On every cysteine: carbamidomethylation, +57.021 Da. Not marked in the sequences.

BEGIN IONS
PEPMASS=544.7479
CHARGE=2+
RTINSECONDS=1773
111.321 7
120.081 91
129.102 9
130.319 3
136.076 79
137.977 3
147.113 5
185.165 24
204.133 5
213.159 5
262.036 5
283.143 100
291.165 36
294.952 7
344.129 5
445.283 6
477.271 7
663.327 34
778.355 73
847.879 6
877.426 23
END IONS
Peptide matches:
#1 FYDGESVSGK | very strong
Modified residues: none; Chemical formula: C48H69N11O18; Protein: Vacuolar protein sorting-associated protein 26A (VPS26A, O75436); Residues whose order the peaks leave open: F1-Y2, G4-E5, S6-V7
Peak assignments: 147.113 y1 | 204.133 y2 | 291.165 y3 | 477.271 y5 | 663.327 y7 | 778.355 y8 | 129.102 y1-H2O | 283.143 a2 | 120.081 imm. F | 136.076 imm. Y

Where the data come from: Source organism: Homo sapiens. Note that fragmentation was by HCD.